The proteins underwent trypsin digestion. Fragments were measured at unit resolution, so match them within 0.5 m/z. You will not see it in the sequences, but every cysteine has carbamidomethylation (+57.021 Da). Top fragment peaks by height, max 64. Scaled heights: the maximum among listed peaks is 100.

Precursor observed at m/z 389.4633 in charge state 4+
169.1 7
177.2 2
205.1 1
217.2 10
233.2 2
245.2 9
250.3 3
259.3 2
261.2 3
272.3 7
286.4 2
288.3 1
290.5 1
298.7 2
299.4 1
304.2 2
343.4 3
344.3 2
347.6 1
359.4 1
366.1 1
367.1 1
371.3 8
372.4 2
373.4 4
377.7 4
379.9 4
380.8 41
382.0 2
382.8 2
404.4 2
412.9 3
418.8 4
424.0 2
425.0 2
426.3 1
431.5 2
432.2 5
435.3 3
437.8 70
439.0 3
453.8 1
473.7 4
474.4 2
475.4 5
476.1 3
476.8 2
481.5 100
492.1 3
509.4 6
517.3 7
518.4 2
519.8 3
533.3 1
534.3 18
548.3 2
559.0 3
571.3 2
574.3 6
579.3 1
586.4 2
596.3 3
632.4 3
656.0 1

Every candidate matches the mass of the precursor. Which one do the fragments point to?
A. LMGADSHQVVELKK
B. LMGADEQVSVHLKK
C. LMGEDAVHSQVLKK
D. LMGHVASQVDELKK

D, namely LMGHVASQVDELKK. Totals of matched b and y ions: 10 for A, 7 for B, 7 for C and 16 for D.

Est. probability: 99%
Marked peaks: a2 at 217.2, b2 at 245.2, y12³⁺ at 437.8, y13³⁺ at 481.5, y9²⁺ at 509.4, y4 at 517.3, y4+i at 518.4, b10²⁺ at 519.8, y10²⁺ at 559.0, y5 at 632.4